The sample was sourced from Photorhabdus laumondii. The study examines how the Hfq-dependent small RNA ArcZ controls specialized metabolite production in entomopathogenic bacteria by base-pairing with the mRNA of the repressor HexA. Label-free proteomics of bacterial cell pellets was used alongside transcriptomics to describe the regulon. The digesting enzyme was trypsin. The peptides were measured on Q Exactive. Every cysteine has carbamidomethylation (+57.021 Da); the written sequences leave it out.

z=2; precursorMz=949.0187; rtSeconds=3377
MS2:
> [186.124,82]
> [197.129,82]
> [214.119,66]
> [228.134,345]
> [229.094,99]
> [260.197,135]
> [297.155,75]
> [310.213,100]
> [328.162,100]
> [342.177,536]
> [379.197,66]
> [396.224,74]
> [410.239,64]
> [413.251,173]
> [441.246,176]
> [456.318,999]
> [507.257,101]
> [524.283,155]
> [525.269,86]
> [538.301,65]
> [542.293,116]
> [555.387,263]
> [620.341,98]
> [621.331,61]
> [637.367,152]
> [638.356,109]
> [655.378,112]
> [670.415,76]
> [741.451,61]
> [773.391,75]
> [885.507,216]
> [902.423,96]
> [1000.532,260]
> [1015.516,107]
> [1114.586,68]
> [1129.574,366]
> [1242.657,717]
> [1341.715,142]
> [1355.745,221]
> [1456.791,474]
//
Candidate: LNNVTILEDGSADVPVLK [firm]
Mods: none | Calculated mass: 1896.0204 Da | Precursor error: +1.3 ppm | Intensity explained: 85% | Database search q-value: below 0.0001 | Protein match: LPS-assembly lipoprotein LptE (lptE, Q7N756) | Position in protein: 58-75 | Measured neutral mass: 1896.023 Da | Residues the ladder does not order: L1-N2, G10-S11, P15-V16, L17-K18
Peak labels: 260.197 y2; 456.318 y4; 555.387 y5; 670.415 y6; 741.451 y7; 885.507 y9; 1000.532 y10; 1129.574 y11; 1242.657 y12; 1355.745 y13; 1456.791 y14; 228.134 b2; 342.177 b3; 441.246 b4; 542.293 b5; 655.378 b6; 524.283 b5-H2O; 525.269 b5-NH3; 637.367 b6-H2O; 638.356 b6-NH3; 413.251 a4; 186.124 int(NV-CO); 197.129 int(VP); 214.119 int(NV); 229.094 int(NN); 310.213 int(PVL); 328.162 int(NNV)